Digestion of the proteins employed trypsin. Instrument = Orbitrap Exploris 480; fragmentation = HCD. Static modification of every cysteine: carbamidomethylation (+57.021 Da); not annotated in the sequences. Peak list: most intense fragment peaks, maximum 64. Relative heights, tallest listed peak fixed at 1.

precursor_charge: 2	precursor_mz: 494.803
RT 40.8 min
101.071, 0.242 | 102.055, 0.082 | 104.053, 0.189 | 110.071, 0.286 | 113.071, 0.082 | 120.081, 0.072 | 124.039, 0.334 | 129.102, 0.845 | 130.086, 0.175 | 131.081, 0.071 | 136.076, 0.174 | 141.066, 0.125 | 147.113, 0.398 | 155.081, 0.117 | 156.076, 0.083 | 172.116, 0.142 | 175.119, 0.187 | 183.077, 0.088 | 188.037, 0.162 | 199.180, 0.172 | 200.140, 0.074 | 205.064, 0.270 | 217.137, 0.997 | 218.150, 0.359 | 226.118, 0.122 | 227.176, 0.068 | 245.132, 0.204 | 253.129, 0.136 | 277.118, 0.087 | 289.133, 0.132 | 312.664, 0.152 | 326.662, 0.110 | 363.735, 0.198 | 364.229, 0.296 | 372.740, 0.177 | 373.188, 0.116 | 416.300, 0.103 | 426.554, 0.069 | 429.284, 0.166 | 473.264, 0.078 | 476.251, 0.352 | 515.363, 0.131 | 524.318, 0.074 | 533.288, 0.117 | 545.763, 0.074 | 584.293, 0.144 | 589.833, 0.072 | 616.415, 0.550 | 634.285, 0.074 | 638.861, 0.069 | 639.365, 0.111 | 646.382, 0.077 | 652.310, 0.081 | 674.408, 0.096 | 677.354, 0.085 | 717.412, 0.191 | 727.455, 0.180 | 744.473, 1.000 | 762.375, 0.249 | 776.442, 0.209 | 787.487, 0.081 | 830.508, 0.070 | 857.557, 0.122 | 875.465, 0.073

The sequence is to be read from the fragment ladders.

The precursor is at m/z 494.803, its charge is 2+, and its neutral mass is 987.591 Da.

Here is the y series, read from the C-terminus and starting from water plus a proton (19.018):
y1 175.119: +156.101 = R
y3 416.300: +241.181 = possibly K + L/I (order not shown)
y4 515.363: +99.063 = V
y5 616.415: +101.052 = T
y6 744.473: +128.058 = Q
y7 857.557: +113.084 = L/I
From: last y ion; to: whole peptide (MH+); difference: 131.04 = M

b ions: N-terminus first, starting mass one proton (1.007):
b2 245.132: +244.125 = possibly F + P, or L/I + M (order not shown)
b3 373.188: +128.056 = Q

Putting the steps together: MLQTV[241.181 Da]R. This is not a full sequence. Read L as L or I.

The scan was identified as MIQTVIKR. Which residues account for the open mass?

- IK: calculated 241.179, observed 241.181
Its calculated mass is 987.590 Da, and the precursor gives 987.591.

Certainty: 0.99
Fragment ions:
| m/z | ion |
|---|---|
| 101.071 | imm Q |
| 104.053 | imm M |
| 175.119 | y1 |
| 217.137 | a2 |
| 245.132 | b2 |
| 363.735 | y6-H2O++ |
| 364.229 | y6-NH3++ |
| 372.740 | y6++ |
| 373.188 | b3 |
| 416.300 | y3 |
| 429.284 | y7++ |
| 515.363 | y4 |
| 616.415 | y5 |
| 744.473 | y6 |
| 857.557 | y7 |